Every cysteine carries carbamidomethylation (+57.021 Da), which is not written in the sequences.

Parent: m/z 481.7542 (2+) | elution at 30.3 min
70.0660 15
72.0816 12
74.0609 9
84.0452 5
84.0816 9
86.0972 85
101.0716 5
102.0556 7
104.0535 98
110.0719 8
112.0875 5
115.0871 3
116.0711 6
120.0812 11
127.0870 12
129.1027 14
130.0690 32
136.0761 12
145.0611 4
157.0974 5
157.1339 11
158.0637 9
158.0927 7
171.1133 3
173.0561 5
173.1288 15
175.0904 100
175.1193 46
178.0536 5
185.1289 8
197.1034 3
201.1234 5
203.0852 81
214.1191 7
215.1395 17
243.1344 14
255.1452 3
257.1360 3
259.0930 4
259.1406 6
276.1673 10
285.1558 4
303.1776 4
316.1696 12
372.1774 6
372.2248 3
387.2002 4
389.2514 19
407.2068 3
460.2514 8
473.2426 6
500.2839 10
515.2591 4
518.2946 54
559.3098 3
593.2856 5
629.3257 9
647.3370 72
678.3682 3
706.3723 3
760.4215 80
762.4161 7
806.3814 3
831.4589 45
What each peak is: 175.1193 (y1), 276.1673 (y2), 389.2514 (y3), 518.2946 (y4), 647.3370 (y5), 760.4215 (y6), 831.4589 (y7), 203.0852 (b2), 316.1696 (b3), 158.0927 (y1-NH3), 259.1406 (y2-NH3), 372.2248 (y3-NH3), 500.2839 (y4-H2O), 629.3257 (y5-H2O), 175.0904 (a2), 473.2426 (p-NH3^2), 157.1339 (internal AL-CO), 185.1289 (internal AL), 215.1395 (internal LT), 243.1344 (internal LE), 259.0930 (internal EE), 372.1774 (internal LEE), 74.0609 (Imm-T), 84.0452 (Imm-E-H2O), 86.0972 (Imm-L/I), 102.0556 (Imm-E), 104.0535 (Imm-M), 112.0875 (Imm-R-NH3)
Match: MALEELTR
Reliability: very high, 99%
Chemical formula: C40H71N11O14S
Mass error: +3.7 ppm
Share of listed intensity explained: 76%
Cleavages seen: 7 of 7
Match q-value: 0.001
Source protein: Putative Orotate phosphoribosyltransferase (Modular protein) (NITINOP_0950, A0A0S4KPK5)
Position in protein: 8-15
Protein's organism: Candidatus Nitrospira
Measured neutral mass: 961.494 Da
Residues whose order the peaks leave open: none

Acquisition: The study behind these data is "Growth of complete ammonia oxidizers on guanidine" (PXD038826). Sample origin: Candidatus Nitrospira inopinata. Digest: trypsin. Fragmentation was carried out by HCD, with Q Exactive HF as the instrument.